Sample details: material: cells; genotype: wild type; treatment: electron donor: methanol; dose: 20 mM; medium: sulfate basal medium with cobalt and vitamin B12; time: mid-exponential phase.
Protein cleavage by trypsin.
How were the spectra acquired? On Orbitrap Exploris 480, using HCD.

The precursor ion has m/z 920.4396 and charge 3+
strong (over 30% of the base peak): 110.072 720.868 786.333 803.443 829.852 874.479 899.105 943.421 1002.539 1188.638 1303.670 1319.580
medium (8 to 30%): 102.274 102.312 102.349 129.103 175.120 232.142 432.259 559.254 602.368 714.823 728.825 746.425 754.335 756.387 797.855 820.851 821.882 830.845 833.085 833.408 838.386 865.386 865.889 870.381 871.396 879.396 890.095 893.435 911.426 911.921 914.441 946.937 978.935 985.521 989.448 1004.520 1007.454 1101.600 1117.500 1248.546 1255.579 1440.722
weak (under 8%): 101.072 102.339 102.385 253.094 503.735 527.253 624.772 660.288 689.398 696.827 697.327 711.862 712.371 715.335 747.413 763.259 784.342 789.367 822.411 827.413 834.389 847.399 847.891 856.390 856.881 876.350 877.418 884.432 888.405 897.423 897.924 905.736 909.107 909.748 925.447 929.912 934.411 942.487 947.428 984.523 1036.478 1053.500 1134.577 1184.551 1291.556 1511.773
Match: M[Oxidation]DNDRDLLQMAHDSVQAGGSGLSIGR, probability 0.99
Precursor mass error: +7.5 ppm; Intensity explained: 72%; Bond coverage: 20 of 25; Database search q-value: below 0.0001
Interpreted peaks: 101.072 imm. Q, 110.072 imm. H, 175.120 y(1), 232.142 y(2), 253.094 int HD, 432.259 y(4), 559.254 b(9)++, 602.368 y(6), 624.772 b(10)++, 660.288 b(11)++, 689.398 y(7), 711.862 y(15)-H2O++, 720.868 y(15)++, 728.825 b(12)++, 746.425 y(8), 756.387 y(16)++, 763.259 b(6), 786.333 b(13)++, 803.443 y(9), 820.851 b(14)-H2O++, 829.852 b(14)++, 833.085 y(24)+++, 870.381 b(15)-H2O++, 874.479 y(10), 876.350 b(7), 877.418 y(18)-NH3++, 879.396 b(15)++, 899.105 prec-CH4SO+++, 914.441 prec-H2O+++, 925.447 b(8)-CH4SO, 934.411 b(16)-H2O++, 942.487 y(19)++, 943.421 b(16)++, 978.935 b(17)++, 984.523 y(11)-H2O, 985.521 y(11)-NH3, 989.448 b(8), 1002.539 y(11), 1007.454 b(18)++, 1053.500 b(9)-CH4SO, 1101.600 y(12), 1117.500 b(9), 1134.577 y(22)++, 1184.551 b(10)-CH4SO, 1188.638 y(13), 1248.546 b(10), 1255.579 b(24)-H2O++, 1303.670 y(14), 1319.580 b(11), 1440.722 y(15), 1511.773 y(16)